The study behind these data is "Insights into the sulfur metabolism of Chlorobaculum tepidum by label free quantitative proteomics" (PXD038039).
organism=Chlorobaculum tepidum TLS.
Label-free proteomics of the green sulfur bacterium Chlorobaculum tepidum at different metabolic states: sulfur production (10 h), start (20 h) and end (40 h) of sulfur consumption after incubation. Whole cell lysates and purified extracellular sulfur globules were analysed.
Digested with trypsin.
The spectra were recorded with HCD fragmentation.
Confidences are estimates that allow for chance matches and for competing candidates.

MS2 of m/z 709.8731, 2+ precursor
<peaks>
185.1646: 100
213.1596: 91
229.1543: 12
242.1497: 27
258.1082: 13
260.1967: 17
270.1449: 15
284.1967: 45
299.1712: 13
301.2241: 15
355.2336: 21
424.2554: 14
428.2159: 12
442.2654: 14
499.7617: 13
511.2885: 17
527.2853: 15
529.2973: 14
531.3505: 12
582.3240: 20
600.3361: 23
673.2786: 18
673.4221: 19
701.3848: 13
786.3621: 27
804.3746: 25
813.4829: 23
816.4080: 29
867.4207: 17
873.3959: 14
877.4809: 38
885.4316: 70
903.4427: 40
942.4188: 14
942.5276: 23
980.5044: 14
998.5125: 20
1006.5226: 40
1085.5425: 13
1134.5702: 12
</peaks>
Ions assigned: y2 (229.15), b2 (213.16), b3 (284.20), b4 (355.23), b5 (442.27), b6 (529.30), b7 (600.34), b8 (701.38), b9 (816.41), b10 (903.44), b5-H2O (424.26), b6-H2O (511.29), b7-H2O (582.32), b10-H2O (885.43), b11-H2O (998.51), b12-H2O (1085.54), a2 (185.16)
Candidates, best first:
* VIAASSATDSLSSLP (almost certain)
Intensity explained: 56%
Backbone bonds with an ion: 10 of 14
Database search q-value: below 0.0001
Protein match: Glycosyl transferase, group 1 family protein (CT0839, Q8KE51)
Taxon: Chlorobaculum tepidum
Residues whose order the peaks leave open: V1-I2, L11-S13, L14-P15